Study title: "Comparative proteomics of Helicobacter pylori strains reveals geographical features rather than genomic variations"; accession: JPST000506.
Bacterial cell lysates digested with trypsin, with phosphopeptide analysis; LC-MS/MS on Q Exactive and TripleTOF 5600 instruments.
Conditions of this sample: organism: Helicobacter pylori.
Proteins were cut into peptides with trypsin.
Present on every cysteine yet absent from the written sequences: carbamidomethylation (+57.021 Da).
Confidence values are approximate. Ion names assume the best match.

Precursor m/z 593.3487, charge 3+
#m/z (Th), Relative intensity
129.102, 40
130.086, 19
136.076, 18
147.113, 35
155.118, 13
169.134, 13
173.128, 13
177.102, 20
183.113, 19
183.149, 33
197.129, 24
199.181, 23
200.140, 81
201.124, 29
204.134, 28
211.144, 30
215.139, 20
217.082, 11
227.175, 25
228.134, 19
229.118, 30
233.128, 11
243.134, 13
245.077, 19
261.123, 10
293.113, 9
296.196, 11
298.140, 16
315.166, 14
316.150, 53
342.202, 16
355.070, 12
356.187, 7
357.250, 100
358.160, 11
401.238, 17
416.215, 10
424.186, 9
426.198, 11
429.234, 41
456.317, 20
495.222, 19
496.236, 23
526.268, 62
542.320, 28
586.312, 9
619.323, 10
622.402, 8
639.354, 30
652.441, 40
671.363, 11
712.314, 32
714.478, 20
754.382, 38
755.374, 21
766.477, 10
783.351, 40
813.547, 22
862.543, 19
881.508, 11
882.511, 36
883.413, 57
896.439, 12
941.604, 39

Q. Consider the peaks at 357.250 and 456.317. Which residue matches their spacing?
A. The residue matching the gap of 99.067 is valine (V), residue mass 99.068.

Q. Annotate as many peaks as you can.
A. 129.102 y1-H2O | 130.086 y1-NH3 | 147.113 y1 | 173.128 a2 | 183.113 b2-H2O | 201.124 b2 | 296.196 internal PVV | 298.140 b3-H2O | 316.150 b3 | 342.202 internal DIL | 357.250 y3 | 358.160 internal EID | 401.238 a4 | 426.198 internal DNPV | 429.234 b4 | 456.317 y4 | 542.320 b5 | 652.441 y6 | 766.477 y7 | 881.508 y8

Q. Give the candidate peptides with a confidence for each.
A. ISDILIEIDNPVVPLK
Probability correct: 0.99

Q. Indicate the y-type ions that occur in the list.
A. y1, y3, y4, y6, y7 and y8.